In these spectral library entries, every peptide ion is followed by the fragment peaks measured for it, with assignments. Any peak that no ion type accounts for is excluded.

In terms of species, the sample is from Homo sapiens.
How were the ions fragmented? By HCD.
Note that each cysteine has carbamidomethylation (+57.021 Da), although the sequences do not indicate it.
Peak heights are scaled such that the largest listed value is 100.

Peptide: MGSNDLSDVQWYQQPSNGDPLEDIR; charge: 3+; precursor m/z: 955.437
136.076	24	imm. Y
159.092	18	imm. W
175.120	8	y1
185.092	4	int(PS)
257.126	13	int(QQ)
288.204	37	y2
292.130	18	int(YQ)
315.146	3	int(QW)
322.156	4	int(WY-CO)
350.150	4	int(WY)
374.131	5	int(GSND)
403.231	9	y3
420.189	8	int(YQQ)
455.215	4	int(DPLE)
471.185	16	int(PSNGD)
478.210	10	int(QWY)
505.172	6	b5
532.274	6	y4
598.285	4	y11-NH3^2+
600.245	4	b6-H2O
601.236	4	b6-NH3
606.271	7	int(QWYQ)
606.799	37	y11^2+
618.255	5	b6
661.822	11	y12-H2O^2+
670.827	4	y12^2+
725.857	5	y13-H2O^2+
742.412	76	y6
820.320	8	b8
857.448	5	y7
901.369	7	b9-H2O
902.369	7	b9-H2O isotope
914.461	14	y8
919.382	9	b9
964.450	3	y16-H2O^2+
1028.501	11	y9
1047.445	17	b10
1115.543	10	y10
1194.586	5	y11-H2O
1195.562	12	y11-NH3
1212.590	100	y11
1216.488	5	b11-NH3
1233.526	14	b11
1323.628	7	y12-NH3
1340.657	9	y12
1396.595	4	b12
1451.687	4	y13-NH3
1468.707	4	y13
Estimated confidence: 0.99